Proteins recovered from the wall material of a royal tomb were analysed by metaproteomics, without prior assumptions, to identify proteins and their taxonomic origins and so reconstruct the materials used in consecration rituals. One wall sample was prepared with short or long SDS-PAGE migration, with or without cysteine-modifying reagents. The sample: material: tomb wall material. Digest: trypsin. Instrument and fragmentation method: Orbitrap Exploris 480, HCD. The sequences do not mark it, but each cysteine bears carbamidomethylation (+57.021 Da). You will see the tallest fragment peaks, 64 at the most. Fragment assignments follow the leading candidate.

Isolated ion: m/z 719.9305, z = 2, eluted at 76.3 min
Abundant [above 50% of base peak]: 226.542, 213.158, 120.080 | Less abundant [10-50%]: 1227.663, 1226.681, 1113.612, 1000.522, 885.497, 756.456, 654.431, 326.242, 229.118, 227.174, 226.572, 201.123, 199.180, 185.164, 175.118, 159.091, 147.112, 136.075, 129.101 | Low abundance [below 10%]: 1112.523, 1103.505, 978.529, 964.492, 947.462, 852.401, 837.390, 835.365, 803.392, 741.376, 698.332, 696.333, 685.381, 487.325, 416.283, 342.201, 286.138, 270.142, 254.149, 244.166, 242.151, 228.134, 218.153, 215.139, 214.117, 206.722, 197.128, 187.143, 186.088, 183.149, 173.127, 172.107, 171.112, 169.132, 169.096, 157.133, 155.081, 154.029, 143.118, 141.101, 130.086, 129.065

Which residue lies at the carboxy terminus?
Lysine, written K.

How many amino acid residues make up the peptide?
Length: 14 residues.

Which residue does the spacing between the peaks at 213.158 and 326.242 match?
That is a gap of 113.084, so it matches leucine or isoleucine (L/I) (residue mass 113.084).

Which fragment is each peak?
147.112 → y1
416.283 → y4
487.325 → y5
756.456 → y8
885.497 → y9
1000.522 → y10
1113.612 → y11
1226.681 → y12
213.158 → b2
326.242 → b3
129.101 → y1-H2O
130.086 → y1-NH3
185.164 → a2
270.142 → PTA internal
342.201 → ILD internal

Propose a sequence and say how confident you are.
VLILDEPTAALGVK
Estimated confidence: high, 99%

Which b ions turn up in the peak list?
b2 and b3.